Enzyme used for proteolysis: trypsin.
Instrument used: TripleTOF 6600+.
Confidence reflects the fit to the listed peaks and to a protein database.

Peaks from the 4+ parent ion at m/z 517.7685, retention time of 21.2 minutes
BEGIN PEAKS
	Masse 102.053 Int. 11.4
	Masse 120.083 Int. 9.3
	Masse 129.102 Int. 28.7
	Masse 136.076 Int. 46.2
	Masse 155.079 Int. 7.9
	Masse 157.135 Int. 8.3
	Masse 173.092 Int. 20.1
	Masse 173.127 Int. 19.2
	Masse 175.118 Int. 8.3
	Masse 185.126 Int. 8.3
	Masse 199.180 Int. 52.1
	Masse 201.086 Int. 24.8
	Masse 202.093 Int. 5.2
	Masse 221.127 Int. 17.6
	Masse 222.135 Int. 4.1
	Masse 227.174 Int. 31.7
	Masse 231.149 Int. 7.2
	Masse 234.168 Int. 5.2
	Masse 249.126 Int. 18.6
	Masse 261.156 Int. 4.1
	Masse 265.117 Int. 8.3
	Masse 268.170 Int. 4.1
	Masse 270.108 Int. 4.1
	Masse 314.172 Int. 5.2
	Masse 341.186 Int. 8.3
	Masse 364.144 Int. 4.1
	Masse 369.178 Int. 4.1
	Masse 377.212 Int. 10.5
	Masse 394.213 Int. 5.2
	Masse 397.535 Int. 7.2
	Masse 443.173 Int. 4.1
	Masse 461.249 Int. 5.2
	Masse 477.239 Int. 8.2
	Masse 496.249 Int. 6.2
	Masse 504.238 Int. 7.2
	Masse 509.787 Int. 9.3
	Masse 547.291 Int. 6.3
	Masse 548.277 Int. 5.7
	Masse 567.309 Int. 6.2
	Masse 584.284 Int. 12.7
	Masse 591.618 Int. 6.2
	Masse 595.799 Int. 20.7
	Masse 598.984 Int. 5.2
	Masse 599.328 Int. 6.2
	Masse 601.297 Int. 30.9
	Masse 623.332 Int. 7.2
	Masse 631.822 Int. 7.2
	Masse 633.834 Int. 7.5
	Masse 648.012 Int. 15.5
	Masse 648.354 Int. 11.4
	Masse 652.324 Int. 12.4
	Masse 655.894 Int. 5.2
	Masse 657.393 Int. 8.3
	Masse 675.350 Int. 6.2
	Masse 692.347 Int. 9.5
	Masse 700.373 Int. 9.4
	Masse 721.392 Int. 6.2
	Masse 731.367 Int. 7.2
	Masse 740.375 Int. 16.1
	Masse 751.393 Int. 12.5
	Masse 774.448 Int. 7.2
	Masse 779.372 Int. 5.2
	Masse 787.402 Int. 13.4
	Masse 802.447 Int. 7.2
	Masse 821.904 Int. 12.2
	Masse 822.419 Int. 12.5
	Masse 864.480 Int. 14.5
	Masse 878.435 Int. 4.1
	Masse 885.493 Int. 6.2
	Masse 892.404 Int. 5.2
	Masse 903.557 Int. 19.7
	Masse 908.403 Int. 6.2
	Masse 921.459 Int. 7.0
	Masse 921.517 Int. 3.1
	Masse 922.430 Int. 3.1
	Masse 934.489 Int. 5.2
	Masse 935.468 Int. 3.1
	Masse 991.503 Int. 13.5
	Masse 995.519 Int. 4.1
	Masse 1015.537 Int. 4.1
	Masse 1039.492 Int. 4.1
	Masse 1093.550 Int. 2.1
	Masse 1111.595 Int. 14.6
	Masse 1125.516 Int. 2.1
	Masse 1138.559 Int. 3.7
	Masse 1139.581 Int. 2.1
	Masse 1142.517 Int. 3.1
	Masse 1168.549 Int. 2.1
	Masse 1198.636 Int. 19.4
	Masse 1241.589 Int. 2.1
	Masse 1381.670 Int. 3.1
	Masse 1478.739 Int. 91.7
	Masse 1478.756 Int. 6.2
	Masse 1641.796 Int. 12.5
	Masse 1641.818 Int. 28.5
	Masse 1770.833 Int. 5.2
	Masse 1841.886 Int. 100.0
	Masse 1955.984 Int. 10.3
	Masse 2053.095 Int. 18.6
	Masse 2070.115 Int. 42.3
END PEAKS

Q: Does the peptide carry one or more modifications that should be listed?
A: No, none to report.

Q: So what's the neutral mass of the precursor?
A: Multiplying (m/z − 1.00728) by 4 gives a neutral mass of 2067.045 Da.

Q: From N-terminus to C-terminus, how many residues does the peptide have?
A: 18 residues long.

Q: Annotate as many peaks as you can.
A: 1841.886 y16+ | 1478.739 y13+ | 199.180 a2+ | 136.076 imm. Y | 227.174 b2+ | 601.297 y5+ | 201.086 int. AE | 173.092 int. AE-CO | 249.126 y4-NH3++ | 991.503 y9+ | 787.402 y7+ | 584.284 y5-NH3+ | 1641.796 y14+ | 652.324 y17+++ | 102.053 imm. E | 377.212 y3+ | 700.373 y6+ | 120.083 imm. F | 175.118 y1+ | 185.126 int. LA | 633.834 y11++ | 731.367 y13-NH3++ | 921.459 y16++ | 496.249 y9++ | 314.172 int. LAE | 394.213 y7++ | 934.489 y8+ | 1770.833 y15+ | 1138.559 y10+ | 1381.670 y12+

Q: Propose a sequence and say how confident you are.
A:
1. LLAEYPDKFGFSVSHTTR - confident, 99%

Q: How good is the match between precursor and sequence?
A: By calculation the m/z is 517.7679, which means an error of +1.1 ppm.